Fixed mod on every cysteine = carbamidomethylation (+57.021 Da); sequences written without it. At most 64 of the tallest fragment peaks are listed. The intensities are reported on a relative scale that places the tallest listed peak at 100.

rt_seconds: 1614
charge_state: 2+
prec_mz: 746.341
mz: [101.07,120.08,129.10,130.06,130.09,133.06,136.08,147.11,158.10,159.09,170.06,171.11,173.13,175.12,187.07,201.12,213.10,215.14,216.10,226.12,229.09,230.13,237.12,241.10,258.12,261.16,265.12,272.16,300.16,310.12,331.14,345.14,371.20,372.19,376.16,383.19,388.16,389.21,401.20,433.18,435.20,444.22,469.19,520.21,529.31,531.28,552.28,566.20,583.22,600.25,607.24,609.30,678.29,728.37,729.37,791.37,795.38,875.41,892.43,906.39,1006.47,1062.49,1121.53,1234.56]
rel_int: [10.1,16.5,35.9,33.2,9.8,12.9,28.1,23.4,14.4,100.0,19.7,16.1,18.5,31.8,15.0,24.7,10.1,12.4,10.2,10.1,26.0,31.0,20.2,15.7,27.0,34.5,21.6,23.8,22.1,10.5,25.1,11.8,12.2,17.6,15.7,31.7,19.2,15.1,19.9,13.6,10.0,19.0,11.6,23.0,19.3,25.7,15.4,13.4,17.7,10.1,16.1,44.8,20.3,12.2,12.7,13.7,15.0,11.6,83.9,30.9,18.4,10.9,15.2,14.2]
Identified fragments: 147.11 y1 +K, 261.16 y2 +N, 389.21 y3 +Q, 552.28 y4 +Y, 609.30 y5 +G, 795.38 y6 +W, 892.43 y7 +P, 1006.47 y8 +N, 1234.56 y10 +NN, 258.12 b2 +WA, 600.25 b5 +NNN, 129.10 y1-H2O, 130.09 y1-NH3, 372.19 y3-NH3, 875.41 y7-NH3, 469.19 b4-NH3, 583.22 b5-NH3, 230.13 a2, 101.07 imm(Q), 136.08 imm(Y), 159.09 imm(W)
Suggested sequence: WANNNPWGYQNK - very strong
Modified residues: none | Monoisotopic mass: 1490.6691 Da | Share of listed intensity explained: 43% | Bonds covered: 9 of 11 | Residues whose order the peaks leave open: W1-A2

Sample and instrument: The sample comes from Arabidopsis thaliana. The sample: material: anthers; time: flower stage 12-15; genotype: QQS overexpression (35S:QQS-GFP); extract: anti-GFP immunoprecipitation. The digesting enzyme was trypsin. The instrument in this experiment was LTQ; ions were fragmented by HCD.